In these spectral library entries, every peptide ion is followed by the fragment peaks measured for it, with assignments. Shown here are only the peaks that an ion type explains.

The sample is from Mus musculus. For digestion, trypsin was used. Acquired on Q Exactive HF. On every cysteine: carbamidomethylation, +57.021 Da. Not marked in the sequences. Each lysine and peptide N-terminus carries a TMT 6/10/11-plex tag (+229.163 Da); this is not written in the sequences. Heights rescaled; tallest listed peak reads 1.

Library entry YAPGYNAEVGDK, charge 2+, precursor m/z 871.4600
(136.076 0.047) (imm Y),
(155.082 0.049) (int PG),
(186.088 0.019) (int NA),
(226.119 0.018) (int APG),
(230.170 1.000) (tag ion),
(315.131 0.023) (int NAE),
(318.145 0.041) (int PGY),
(359.250 0.014) (y1-NH3),
(365.239 0.279) (a1),
(376.276 0.441) (y1),
(393.234 0.635) (b1),
(432.188 0.056) (int PGYN),
(436.276 0.201) (a2),
(464.271 0.393) (b2),
(491.303 0.051) (y2),
(503.225 0.057) (int PGYNA),
(548.325 0.224) (y3),
(618.347 0.053) (b4),
(632.269 0.067) (int PGYNAE),
(647.393 0.154) (y4),
(753.415 0.056) (a5),
(758.425 0.025) (y5-H2O),
(776.437 0.067) (y5),
(781.409 0.034) (b5),
(847.474 0.063) (y6),
(867.455 0.017) (a6),
(895.453 0.061) (b6),
(944.492 0.016) (y7-NH3),
(961.516 0.054) (y7),
(966.490 0.031) (b7),
(1067.537 0.021) (a8),
(1095.532 0.060) (b8),
(1124.572 0.020) (y8),
(1181.603 0.034) (y9),
(1278.655 0.116) (y10),
(1349.695 0.030) (y11),
(1366.646 0.019) (b11)
Confidence: probable

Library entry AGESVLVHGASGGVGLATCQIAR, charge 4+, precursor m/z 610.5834
(101.072 0.115) (imm Q),
(102.056 0.064) (imm E),
(110.072 1.000) (imm H),
(112.087 0.049) (imm R-NH3),
(133.043 0.093) (imm C(cam)),
(143.118 0.130) (int GL-CO),
(145.098 0.059) (int AT-CO),
(158.093 0.098) (y1-NH3),
(171.113 0.088) (int GL),
(173.092 0.053) (int AT),
(175.119 0.461) (y1),
(195.088 0.153) (int HG),
(229.130 0.083) (y2-NH3),
(230.171 0.468) (tag ion),
(246.156 0.194) (y2),
(262.086 0.085) (int TC),
(266.125 0.064) (int HGA),
(289.097 0.160) (int CQ),
(301.207 0.050) (b1),
(324.168 0.052) (y5^2),
(359.240 0.191) (y3),
(390.145 0.094) (int TCQ),
(402.182 0.059) (int CQI),
(470.271 0.075) (y4-NH3),
(487.270 0.066) (b3),
(487.303 0.245) (y4),
(511.796 0.285) (b8^2),
(540.307 0.520) (b9^2),
(574.305 0.229) (b4),
(575.825 0.307) (b10^2),
(619.341 0.115) (b11^2),
(638.847 0.136) (b12-H2O^2),
(645.379 0.099) (a5),
(647.330 0.407) (y5),
(647.852 0.110) (b12^2),
(667.359 0.079) (b13-H2O^2),
(673.373 0.489) (b5),
(676.363 0.635) (b13^2),
(725.898 0.125) (b14^2),
(748.378 0.487) (y6),
(754.409 0.301) (b15^2),
(758.462 0.074) (a6),
(786.458 0.771) (b6),
(801.405 0.176) (y7-H2O),
(819.415 0.383) (y7),
(885.526 0.776) (b7),
(989.523 0.052) (y9)
Confidence: confident

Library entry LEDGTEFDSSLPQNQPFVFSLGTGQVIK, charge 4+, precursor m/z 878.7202
(101.072 0.106) (imm Q),
(102.056 0.135) (imm E),
(120.081 1.000) (imm F),
(159.077 0.079) (int GT),
(186.087 0.082) (int GQ),
(198.124 0.080) (int PQ-CO),
(201.124 0.072) (int SL),
(217.134 0.128) (int PF-CO),
(226.119 0.401) (int PQ),
(230.171 0.521) (tag ion),
(235.108 0.073) (int FS),
(243.109 0.117) (int QN),
(245.129 0.222) (int PF),
(263.103 0.180) (int FD),
(315.260 0.084) (a1),
(340.162 0.211) (int PQN),
(343.255 0.136) (b1),
(344.197 0.142) (int PFV),
(376.276 0.970) (y1),
(468.221 0.312) (int PQNQ),
(472.298 0.125) (b2),
(489.361 0.962) (y2),
(587.326 0.353) (b3),
(588.429 0.342) (y3),
(644.347 0.145) (b4),
(716.488 0.078) (y4),
(727.384 0.142) (b5-H2O),
(745.394 0.257) (b5),
(773.510 0.177) (y5),
(846.442 0.129) (a6),
(874.438 0.680) (b6),
(874.552 0.071) (y6),
(931.581 0.181) (y7),
(1021.507 0.098) (b7),
(1131.693 0.098) (y9),
(1136.534 0.228) (b8),
(1292.587 0.224) (b10-H2O),
(1310.600 0.116) (b10)
Confidence: confident

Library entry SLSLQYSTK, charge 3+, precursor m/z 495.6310
(101.072 0.184) (imm Q),
(136.076 0.740) (imm Y),
(230.170 0.993) (tag ion),
(317.203 0.205) (b1),
(376.276 0.582) (y1),
(402.292 0.061) (a2),
(430.289 0.331) (b2),
(477.323 0.245) (y2),
(489.324 0.080) (a3),
(499.310 0.404) (b3-H2O),
(517.319 1.000) (b3),
(564.358 0.315) (y3),
(602.408 0.138) (a4),
(612.394 0.139) (b4-H2O),
(630.404 0.204) (b4),
(727.425 0.190) (y4),
(758.464 0.147) (b5)
Confidence: confident

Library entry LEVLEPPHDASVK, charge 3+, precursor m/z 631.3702
(102.056 0.218) (imm E),
(110.072 0.603) (imm H),
(195.114 0.032) (int PP),
(207.124 0.103) (int PH-CO),
(230.171 0.594) (tag ion),
(235.119 0.187) (int PH),
(243.134 0.048) (int LE),
(253.093 0.149) (int HD),
(315.259 0.103) (a1),
(332.173 0.035) (int PPH),
(343.254 0.149) (b1),
(350.146 0.089) (int PHD),
(376.276 0.576) (y1),
(443.254 0.167) (y6^2),
(444.301 0.064) (a2),
(447.199 0.147) (int PPHD),
(472.298 0.604) (b2),
(475.344 0.153) (y2),
(491.780 0.048) (y7^2),
(518.237 0.030) (int PPHDA),
(540.306 0.085) (y8^2),
(543.371 0.161) (a3),
(562.378 0.241) (y3),
(571.366 0.885) (b3),
(633.414 0.449) (y4),
(656.457 0.069) (a4),
(684.451 0.722) (b4),
(730.435 0.027) (y5-H2O),
(748.442 0.454) (y5),
(785.499 0.154) (a5),
(813.494 1.000) (b5),
(885.501 0.153) (y6),
(910.545 0.033) (b6),
(982.556 0.098) (y7)
Confidence: confident

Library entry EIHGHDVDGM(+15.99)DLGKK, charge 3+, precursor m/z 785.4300
(110.072 0.396) (imm H),
(167.093 0.068) (int HG-CO),
(195.088 0.151) (int HG),
(230.170 1.000) (tag ion),
(253.094 0.080) (int HD),
(310.115 0.133) (int GHD),
(331.218 0.260) (a1),
(359.213 0.907) (b1),
(376.276 0.294) (y1),
(395.782 0.065) (y3^2),
(444.302 0.230) (a2),
(447.174 0.102) (int HGHD),
(452.324 0.464) (y4^2),
(459.736 0.335) (b6^2),
(472.297 0.581) (b2),
(509.837 0.101) (y5^2),
(566.783 0.080) (b8^2),
(581.362 0.208) (a3),
(609.357 0.397) (b3),
(666.379 0.303) (b4),
(764.099 0.226) (parent-CH4SO^3),
(775.442 0.142) (a5),
(790.558 0.188) (y3),
(803.438 0.104) (b5),
(903.640 0.171) (y4),
(918.465 0.332) (b6),
(1017.534 0.059) (b7),
(1132.560 0.246) (b8),
(1158.727 0.167) (y7-CH4SO),
(1273.759 0.083) (y8-CH4SO),
(1387.645 0.094) (b11-CH4SO)
Confidence: confident